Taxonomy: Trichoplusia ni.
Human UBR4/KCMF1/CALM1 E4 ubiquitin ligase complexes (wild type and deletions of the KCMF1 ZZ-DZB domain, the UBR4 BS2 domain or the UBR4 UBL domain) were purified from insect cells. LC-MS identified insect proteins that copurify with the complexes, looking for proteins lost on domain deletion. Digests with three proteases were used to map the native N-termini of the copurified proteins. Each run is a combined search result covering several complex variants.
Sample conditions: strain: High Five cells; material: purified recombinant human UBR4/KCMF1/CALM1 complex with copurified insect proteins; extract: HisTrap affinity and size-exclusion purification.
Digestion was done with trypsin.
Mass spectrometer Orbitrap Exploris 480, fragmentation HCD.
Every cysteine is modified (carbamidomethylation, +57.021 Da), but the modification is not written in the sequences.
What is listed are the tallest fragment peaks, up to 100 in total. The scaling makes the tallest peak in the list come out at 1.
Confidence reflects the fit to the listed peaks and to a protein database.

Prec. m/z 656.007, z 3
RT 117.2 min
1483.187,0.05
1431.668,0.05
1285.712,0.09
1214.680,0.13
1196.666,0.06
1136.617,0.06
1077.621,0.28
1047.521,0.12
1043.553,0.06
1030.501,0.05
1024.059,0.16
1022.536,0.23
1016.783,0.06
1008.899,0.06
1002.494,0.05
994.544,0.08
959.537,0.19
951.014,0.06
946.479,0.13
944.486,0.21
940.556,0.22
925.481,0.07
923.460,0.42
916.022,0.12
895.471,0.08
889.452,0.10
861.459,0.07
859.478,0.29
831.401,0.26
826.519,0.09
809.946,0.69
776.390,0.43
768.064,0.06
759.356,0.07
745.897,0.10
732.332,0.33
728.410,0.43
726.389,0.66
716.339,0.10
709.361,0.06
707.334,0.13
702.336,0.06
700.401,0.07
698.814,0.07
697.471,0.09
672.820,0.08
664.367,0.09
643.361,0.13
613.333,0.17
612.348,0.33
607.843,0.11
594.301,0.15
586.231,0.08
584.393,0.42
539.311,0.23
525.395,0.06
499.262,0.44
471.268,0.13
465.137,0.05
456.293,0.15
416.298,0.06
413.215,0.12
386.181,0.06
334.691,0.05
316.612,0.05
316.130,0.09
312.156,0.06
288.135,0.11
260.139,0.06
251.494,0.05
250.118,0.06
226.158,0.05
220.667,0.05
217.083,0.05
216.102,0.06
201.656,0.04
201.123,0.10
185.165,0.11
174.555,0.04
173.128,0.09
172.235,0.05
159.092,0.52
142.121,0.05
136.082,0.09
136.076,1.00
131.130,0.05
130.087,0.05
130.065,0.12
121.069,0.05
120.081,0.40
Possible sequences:
1. (ac)-SRLVDYFVIVGFDHEK (0.90)
PTMs: acetylation on the N-terminus
Elemental formula: C92H136N22O26
Matched intensity: 28%
Bond coverage: 7 of 15
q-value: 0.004
Stretches of unproven order: S1-D5, G11-D13, H14-K16
Peaks accounted for: Imm-Y at 136.076; b6 at 776.390; b7 at 923.460; Imm-F at 120.081; y6 at 732.332; y7 at 831.401; b8 at 1022.536; y8 at 944.486; b5 at 613.333; y3 at 413.215; a7 at 895.471; y9 at 1043.553; y1-NH3 at 130.087